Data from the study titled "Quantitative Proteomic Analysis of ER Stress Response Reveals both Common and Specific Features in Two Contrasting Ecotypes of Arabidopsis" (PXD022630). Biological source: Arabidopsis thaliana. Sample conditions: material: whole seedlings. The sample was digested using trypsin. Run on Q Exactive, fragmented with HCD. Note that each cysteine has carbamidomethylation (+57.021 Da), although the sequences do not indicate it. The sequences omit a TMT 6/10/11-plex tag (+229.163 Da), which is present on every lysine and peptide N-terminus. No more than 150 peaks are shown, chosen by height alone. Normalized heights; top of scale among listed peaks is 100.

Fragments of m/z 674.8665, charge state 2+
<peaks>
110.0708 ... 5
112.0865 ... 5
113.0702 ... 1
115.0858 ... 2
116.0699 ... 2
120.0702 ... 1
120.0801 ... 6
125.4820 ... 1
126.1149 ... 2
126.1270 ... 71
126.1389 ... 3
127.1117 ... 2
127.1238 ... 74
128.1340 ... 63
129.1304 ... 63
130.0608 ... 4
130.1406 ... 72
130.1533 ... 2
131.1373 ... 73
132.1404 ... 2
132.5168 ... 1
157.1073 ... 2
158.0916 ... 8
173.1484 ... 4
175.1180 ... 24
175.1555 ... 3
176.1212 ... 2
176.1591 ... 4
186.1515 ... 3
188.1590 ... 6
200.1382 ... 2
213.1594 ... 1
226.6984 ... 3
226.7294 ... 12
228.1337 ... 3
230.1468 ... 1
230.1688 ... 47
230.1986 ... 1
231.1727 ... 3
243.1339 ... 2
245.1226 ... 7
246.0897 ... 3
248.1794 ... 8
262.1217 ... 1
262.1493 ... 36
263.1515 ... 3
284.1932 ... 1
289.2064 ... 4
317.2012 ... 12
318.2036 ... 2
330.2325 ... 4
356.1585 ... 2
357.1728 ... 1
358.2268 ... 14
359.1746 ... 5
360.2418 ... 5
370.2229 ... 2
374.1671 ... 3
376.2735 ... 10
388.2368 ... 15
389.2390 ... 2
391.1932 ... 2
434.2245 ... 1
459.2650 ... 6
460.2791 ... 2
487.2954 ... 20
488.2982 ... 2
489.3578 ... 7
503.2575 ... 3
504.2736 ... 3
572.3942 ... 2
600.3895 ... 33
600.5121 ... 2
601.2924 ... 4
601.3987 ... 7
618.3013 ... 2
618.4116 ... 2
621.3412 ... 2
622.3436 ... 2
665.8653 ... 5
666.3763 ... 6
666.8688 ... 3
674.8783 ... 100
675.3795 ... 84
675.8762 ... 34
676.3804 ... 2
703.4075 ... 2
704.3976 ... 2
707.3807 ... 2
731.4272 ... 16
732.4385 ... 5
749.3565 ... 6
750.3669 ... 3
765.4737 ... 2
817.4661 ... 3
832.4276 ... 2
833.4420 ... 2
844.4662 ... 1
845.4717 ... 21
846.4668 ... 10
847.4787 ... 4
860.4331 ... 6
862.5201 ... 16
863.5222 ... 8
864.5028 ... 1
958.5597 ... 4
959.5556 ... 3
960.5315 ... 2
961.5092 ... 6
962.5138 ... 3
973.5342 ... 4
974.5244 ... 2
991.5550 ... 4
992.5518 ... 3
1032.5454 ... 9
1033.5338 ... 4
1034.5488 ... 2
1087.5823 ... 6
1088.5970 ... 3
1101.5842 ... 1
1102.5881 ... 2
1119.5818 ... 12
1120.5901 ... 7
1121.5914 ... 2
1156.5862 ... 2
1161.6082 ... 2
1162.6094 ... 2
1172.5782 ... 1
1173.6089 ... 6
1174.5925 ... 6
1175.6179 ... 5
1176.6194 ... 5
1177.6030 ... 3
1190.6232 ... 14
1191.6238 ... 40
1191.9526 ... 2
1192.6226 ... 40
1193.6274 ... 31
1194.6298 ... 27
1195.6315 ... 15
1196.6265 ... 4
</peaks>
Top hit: SAVLMNLESR - 90%
Chemical formula: C54[13C]4H102N15[15N]O18S; Theoretical neutral mass: 1347.7383 Da; Precursor error: -14.7 ppm; Matched intensity: 69%; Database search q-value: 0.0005; Observed mass: 1347.718 Da; Residues whose order the peaks leave open: V3-L4
Fragment ions: 175.1180 y1+, 262.1493 y2+, 391.1932 y3+, 504.2736 y4+, 749.3565 y6+, 961.5092 y8+, 1032.5454 y9+, 317.2012 b1+, 388.2368 b2+, 600.3895 b4+, 731.4272 b5+, 845.4717 b6+, 958.5597 b7+, 1087.5823 b8+, 157.1073 y1-H2O+, 158.0916 y1-NH3+, 245.1226 y2-NH3+, 374.1671 y3-NH3+, 601.2924 y5-NH3+, 370.2229 b2-H2O+, 289.2064 a1+, 360.2418 a2+, 572.3942 a4+, 817.4661 a6+, 665.8653 p-H2O++, 674.8783 p++, 200.1382 NL-CO internal, 213.1594 VL internal, 228.1337 NL internal, 243.1339 LE internal, 246.0897 MN internal, 284.1932 AVL internal, 357.1728 NLE internal, 359.1746 LMN internal, 112.0865 imm. R-NH3, 230.1688 whole tag, 126.1270 tag reporter, 127.1238 tag reporter, 128.1340 tag reporter, 129.1304 tag reporter, 130.1406 tag reporter, 131.1373 tag reporter, 132.1404 tag reporter M+1, 176.1212 y1+ M+1, 231.1727 whole tag M+1, 263.1515 y2+ M+1, 318.2036 b1+ M+1, 389.2390 b2+ M+1, 601.3987 b4+ M+1, 666.3763 p-H2O++ M+1, 666.8688 p-H2O++ M+2, 675.3795 p++ M+1, 675.8762 p++ M+2, 676.3804 p++ M+3, 732.4385 b5+ M+1, 750.3669 y6+ M+1, 846.4668 b6+ M+1, 847.4787 b6+ M+2, 959.5556 b7+ M+1, 962.5138 y8+ M+1, 1033.5338 y9+ M+1, 1034.5488 y9+ M+2, 1088.5970 b8+ M+1